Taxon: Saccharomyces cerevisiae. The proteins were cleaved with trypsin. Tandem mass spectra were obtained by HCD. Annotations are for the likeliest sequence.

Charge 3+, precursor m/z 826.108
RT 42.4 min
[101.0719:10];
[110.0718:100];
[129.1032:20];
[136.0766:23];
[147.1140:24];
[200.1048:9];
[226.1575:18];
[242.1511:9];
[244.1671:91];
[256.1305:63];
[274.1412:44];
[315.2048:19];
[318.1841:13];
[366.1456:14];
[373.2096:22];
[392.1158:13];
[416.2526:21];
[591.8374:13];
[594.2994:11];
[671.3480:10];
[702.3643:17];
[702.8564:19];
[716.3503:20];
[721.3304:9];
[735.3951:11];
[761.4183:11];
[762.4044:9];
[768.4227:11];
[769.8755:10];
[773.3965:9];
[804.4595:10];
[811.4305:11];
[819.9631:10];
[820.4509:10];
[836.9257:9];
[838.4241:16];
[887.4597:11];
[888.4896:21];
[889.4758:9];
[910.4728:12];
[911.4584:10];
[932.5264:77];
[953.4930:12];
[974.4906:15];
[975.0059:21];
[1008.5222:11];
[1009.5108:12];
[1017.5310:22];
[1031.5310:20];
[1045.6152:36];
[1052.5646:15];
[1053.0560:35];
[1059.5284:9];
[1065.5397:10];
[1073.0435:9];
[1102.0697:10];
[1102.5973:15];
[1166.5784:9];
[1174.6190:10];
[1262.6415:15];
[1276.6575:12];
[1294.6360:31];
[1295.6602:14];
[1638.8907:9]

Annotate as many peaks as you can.
ion	m/z
imm. Q	101.0719
imm. H	110.0718
y1-H2O	129.1032
y1	147.1140
AQ internal	200.1048
y2-H2O	226.1575
QI internal	242.1511
y2	244.1671
b3-H2O	256.1305
b3	274.1412
y3	315.2048
b4	373.2096
y4	416.2526
y11++	591.8374
b14++	716.3503
y7	804.4595
y16-NH3++	811.4305
y16++	819.9631
b17++	836.9257
b8	838.4241
y17++	888.4896
b18++	910.4728
y9	932.5264
b19++	974.4906
y19-NH3++	1008.5222
y10	1045.6152
y20++	1052.5646
b11	1065.5397
b21-NH3++	1073.0435
y21++	1102.0697
b12	1166.5784
b13-H2O	1276.6575
b13	1294.6360
y16	1638.8907

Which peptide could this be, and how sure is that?
1. SSVVAQEHGGITQHIGAFQITAPK, 0.99

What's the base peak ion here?
That peak, m/z 110.0718, is imm. H: the immonium ion of histidine.

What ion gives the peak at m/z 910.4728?
Ion: b18++. m/z: 910.4728. Corresponds to the first 18 residues (SSVVAQEHGGITQHIGAF), charge 2+.

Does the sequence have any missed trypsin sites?
No missed sites.

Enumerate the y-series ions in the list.
y1, y2, y3, y4, y7, y9, y10, y11, y16, y17, y20 and y21.